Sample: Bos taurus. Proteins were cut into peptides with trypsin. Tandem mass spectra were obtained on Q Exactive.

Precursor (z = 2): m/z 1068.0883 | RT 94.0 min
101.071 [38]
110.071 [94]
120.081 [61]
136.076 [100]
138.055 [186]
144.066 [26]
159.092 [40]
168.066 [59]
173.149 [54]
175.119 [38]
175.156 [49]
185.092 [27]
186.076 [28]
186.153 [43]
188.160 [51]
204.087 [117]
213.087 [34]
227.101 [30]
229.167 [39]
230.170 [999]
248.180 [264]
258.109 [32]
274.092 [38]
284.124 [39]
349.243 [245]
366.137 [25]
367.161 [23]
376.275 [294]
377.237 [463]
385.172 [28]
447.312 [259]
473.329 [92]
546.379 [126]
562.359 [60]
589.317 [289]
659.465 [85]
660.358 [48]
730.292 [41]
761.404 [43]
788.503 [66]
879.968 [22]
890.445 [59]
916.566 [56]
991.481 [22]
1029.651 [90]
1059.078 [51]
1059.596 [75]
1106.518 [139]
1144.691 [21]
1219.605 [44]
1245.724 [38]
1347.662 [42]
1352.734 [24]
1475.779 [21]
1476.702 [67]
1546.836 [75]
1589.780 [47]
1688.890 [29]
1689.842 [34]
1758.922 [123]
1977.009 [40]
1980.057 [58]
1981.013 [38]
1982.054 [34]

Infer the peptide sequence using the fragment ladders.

In neutral form, the 2+ precursor at m/z 1068.0883 has a mass of 2134.162 Da.

From the C-terminus, the y series, with water plus one proton (19.018) as its origin:
y1 376.275: +357.257 = K(+229.16)
y2 447.312: +71.037 = A
y3 546.379: +99.067 = V
y4 659.465: +113.086 = L/I
y5 788.503: +129.038 = E
y6 916.566: +128.063 = Q
y7 1029.651: +113.085 = L/I
y9 1245.724: +216.073 = a gap (could be D + T, or E + S, in either order)
y 1546.836: +301.112 = a gap (could be D + W, in either order)
y 1758.922: +212.086 = a gap (could be D + P, in either order)
From the last y ion to the intact peptide (MH+): 376.25 = F with the terminal +229.16

From the N-terminus, the b series, with one proton (1.007) as its origin:
b1 377.237: +376.230 = F with the terminal +229.16
b3 589.317: +212.080 = a gap (could be D + P, in either order)
b4 660.358: +71.041 = A
b5 761.404: +101.046 = T
b6 890.445: +129.041 = E
b7 991.481: +101.036 = T
b8 1106.518: +115.037 = D
b9 1219.605: +113.087 = L/I
b10 1347.662: +128.057 = Q
b11 1476.702: +129.040 = E
b12 1589.780: +113.078 = L/I
From the final b ion to the whole peptide (MH+ minus water): 527.38 = an unresolved gap

So far the sequence reads (tmt)-F(212.080 Da)ATETDLQELVAK(tmt), with masses in place of the unread parts. L is written for L/I.

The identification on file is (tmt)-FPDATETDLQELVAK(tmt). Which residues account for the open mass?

212.080 = PD (calculated 212.080)
Peptide mass: 2134.156 Da (calculated).

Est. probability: 0.99
Marked peaks: [(101.071, "Q immonium"), (120.081, "F immonium"), (185.092, "internal-PD-CO"), (213.087, "internal-PD"), (230.170, "tag ion"), (258.109, "internal-QE"), (284.124, "internal-PDA"), (349.243, "a1"), (376.275, "y1"), (377.237, "b1"), (385.172, "internal-PDAT"), (447.312, "y2"), (546.379, "y3"), (589.317, "b3"), (659.465, "y4"), (660.358, "b4"), (761.404, "b5"), (788.503, "y5"), (879.968, "y14²⁺"), (890.445, "b6"), (916.566, "y6"), (991.481, "b7"), (1029.651, "y7"), (1059.078, "p-H2O²⁺"), (1106.518, "b8"), (1219.605, "b9"), (1245.724, "y9"), (1347.662, "b10"), (1476.702, "b11"), (1546.836, "y12"), (1589.780, "b12"), (1758.922, "y14")]